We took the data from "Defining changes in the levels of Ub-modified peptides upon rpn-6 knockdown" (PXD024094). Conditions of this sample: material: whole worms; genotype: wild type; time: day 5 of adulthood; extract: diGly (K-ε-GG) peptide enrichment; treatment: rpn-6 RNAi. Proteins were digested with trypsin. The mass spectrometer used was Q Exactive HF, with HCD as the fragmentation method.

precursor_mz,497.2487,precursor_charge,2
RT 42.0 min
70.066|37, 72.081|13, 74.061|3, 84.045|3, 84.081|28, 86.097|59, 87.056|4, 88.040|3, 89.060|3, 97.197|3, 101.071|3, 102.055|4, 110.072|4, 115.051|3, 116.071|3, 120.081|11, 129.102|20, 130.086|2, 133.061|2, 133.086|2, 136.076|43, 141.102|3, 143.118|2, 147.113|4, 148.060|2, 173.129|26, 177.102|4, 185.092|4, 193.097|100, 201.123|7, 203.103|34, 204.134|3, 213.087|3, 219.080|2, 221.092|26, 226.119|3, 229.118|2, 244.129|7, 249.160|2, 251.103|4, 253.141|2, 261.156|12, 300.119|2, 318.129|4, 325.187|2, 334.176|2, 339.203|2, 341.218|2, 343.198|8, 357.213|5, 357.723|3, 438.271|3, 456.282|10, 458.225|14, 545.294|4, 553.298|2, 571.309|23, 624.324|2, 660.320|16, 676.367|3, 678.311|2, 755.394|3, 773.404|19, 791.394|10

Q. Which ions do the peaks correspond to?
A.
- imm. P, 70.066
- imm. V, 72.081
- imm. K-NH3, 84.081
- imm. L/I, 86.097
- y1-H2O, 88.040
- imm. Y, 136.076
- y2-H2O, 185.092
- a2, 193.097
- LD-CO internal, 201.123
- y2, 203.103
- DP internal, 213.087
- b2, 221.092
- LD internal, 229.118
- DK internal, 244.129
- y3-H2O, 300.119
- y3, 318.129
- b3, 334.176
- DKV internal, 343.198
- LDK internal, 357.213
- LDKV internal, 456.282
- DKVD internal, 458.225
- y5, 545.294
- y6, 660.320
- b6, 676.367
- y7-H2O, 755.394
- y7, 773.404
- b7, 791.394

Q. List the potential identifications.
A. GYLDKVDPS [0.98]

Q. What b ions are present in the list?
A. b2, b3, b6 and b7.

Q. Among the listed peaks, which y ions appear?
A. y2, y3, y5, y6 and y7.